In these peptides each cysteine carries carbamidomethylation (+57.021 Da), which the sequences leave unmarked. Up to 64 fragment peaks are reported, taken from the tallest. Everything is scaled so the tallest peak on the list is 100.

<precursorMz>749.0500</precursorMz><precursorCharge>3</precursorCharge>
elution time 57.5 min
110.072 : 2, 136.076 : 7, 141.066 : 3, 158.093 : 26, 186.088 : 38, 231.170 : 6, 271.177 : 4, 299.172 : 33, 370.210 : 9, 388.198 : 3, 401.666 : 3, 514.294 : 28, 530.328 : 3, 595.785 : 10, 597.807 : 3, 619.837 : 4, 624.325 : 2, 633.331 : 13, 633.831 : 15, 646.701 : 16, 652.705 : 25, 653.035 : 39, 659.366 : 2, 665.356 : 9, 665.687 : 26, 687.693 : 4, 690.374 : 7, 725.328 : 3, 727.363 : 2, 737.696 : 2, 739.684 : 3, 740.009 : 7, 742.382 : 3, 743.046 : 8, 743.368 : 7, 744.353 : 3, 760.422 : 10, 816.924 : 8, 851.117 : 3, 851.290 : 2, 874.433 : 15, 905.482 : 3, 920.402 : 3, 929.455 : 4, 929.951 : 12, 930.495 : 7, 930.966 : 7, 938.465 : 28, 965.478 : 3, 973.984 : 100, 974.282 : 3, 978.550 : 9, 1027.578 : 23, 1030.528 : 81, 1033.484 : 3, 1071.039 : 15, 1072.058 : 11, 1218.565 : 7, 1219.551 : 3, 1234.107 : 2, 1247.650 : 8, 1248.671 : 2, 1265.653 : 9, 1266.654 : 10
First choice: NALAQDTFHGYPGITEELLR (99%)
Modified residues: none
Formula: C100H153N27O32
Share of listed intensity explained: 59%
Cleavages seen: 9 of 19
Protein match: COMM domain-containing protein 1 (COMMD1, Q8N668)
Protein positions: 17-36
Protein's organism: Homo sapiens
Peak identities: 973.984 y17^2; 1030.528 y18^2; 186.088 b2; 299.172 b3; 938.465 y16^2; 514.294 y9^2; 158.093 a2; 1027.578 y9; 874.433 y15^2; 929.951 y16-NH3^2; 760.422 y6; 370.210 b4; 816.924 y14^2; 743.046 p-H2O^3; 1218.565 b11; 136.076 immonium Y; 743.368 b14^2; 271.177 a3; 929.455 y16-H2O^2; 965.478 y17-NH3^2; 530.328 y4; 110.072 immonium H; 659.366 y5

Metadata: Organism of origin: Homo sapiens. Fragmentation method: HCD.